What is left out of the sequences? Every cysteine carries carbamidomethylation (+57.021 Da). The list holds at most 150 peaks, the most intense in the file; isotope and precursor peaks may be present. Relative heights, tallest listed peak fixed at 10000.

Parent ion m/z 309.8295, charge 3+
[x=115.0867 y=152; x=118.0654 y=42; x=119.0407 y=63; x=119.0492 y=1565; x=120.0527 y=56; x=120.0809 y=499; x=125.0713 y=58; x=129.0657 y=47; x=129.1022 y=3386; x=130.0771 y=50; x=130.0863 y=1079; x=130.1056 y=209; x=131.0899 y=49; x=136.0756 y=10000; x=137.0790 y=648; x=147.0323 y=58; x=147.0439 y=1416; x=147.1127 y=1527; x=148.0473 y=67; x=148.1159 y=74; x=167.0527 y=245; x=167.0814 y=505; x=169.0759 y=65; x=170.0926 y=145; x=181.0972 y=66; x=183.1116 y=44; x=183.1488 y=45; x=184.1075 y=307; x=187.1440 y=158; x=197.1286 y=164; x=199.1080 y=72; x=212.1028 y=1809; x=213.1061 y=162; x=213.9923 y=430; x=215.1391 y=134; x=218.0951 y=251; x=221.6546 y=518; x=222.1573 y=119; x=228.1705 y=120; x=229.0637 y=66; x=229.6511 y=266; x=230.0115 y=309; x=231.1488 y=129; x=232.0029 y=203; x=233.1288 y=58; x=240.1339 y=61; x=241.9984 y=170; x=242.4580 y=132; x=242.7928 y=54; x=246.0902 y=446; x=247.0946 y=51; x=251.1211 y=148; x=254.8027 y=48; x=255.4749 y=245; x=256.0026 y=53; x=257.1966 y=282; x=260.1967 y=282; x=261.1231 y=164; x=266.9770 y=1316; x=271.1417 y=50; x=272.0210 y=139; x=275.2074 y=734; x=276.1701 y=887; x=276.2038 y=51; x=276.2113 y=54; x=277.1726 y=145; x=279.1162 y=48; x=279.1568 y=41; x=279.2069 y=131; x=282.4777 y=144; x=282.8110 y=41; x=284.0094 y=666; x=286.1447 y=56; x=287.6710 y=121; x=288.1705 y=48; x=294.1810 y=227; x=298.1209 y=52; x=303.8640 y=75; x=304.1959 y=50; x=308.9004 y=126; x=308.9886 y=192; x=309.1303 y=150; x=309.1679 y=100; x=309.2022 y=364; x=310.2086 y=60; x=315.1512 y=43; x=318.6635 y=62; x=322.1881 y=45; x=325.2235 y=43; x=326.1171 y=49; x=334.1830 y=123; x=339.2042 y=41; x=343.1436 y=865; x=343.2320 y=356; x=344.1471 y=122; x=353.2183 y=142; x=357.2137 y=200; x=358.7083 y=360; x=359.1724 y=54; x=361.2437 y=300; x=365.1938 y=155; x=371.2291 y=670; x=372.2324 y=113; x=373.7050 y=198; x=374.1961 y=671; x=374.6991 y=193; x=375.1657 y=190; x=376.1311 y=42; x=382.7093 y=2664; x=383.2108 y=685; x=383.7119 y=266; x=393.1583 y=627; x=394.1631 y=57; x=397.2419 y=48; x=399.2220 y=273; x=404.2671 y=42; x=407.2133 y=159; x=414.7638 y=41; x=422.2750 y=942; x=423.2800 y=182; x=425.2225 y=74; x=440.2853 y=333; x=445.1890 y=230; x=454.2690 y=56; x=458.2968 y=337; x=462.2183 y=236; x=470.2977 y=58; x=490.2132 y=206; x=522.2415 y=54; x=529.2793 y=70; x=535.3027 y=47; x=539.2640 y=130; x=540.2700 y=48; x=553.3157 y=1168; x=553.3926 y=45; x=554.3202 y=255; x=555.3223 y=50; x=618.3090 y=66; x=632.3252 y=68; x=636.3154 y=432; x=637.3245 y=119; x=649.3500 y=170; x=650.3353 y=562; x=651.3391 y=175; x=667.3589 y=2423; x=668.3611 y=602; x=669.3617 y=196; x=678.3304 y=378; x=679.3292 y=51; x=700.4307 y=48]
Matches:
#1 YPNMFKK, probability 0.99
Modifications: none | Calculated monoisotopic mass: 926.4684 Da | Precursor mass error: -1.9 ppm | Explained intensity: 66% | From protein: Adenosylhomocysteinase 3 (AHCYL2, Q96HN2) | Protein positions: 322-328 | Neutral mass: 926.467 Da
Explained peaks: 120.0809 is Imm-F, 129.1022 is y1-H2O, 130.0863 is y1-NH3, 130.1056 is y1-H2O iso1, 131.0899 is y1-NH3 iso1, 136.0756 is Imm-Y, 137.0790 is Imm-Y iso1, 147.1127 is y1, 148.1159 is y1 iso1, 184.1075 is PN-CO internal, 212.1028 is PN internal, 213.1061 is PN internal iso1, 218.0951 is NM-CO internal, 233.1288 is a2, 246.0902 is NM internal, 247.0946 is NM internal iso1, 251.1211 is MF-CO internal, 255.4749 is y6³⁺, 257.1966 is y2-H2O, 261.1231 is b2, 275.2074 is y2, 276.1701 is FK internal, 276.2113 is y2 iso1, 277.1726 is FK internal iso1, 279.1162 is MF internal, 334.1830 is y5²⁺, 343.1436 is PNM internal, 344.1471 is PNM internal iso1, 374.1961 is y6-NH3²⁺, 374.6991 is y6-NH3²⁺ iso1, 375.1657 is b3, 382.7093 is y6²⁺, 383.2108 is y6²⁺ iso1, 383.7119 is y6²⁺ iso2, 393.1583 is NMF internal, 394.1631 is NMF internal iso1, 404.2671 is y3-H2O, 407.2133 is MFK internal, 422.2750 is y3, 423.2800 is y3 iso1, 490.2132 is PNMF internal, 535.3027 is y4-H2O, 553.3157 is y4, 554.3202 is y4 iso1, 555.3223 is y4 iso2, 618.3090 is PNMFK internal, 650.3353 is y5-NH3, 651.3391 is y5-NH3 iso1, 667.3589 is y5, 668.3611 is y5 iso1, 669.3617 is y5 iso2

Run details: Organism: Homo sapiens. Peptides were generated by digestion with trypsin. Fragmentation was carried out by HCD.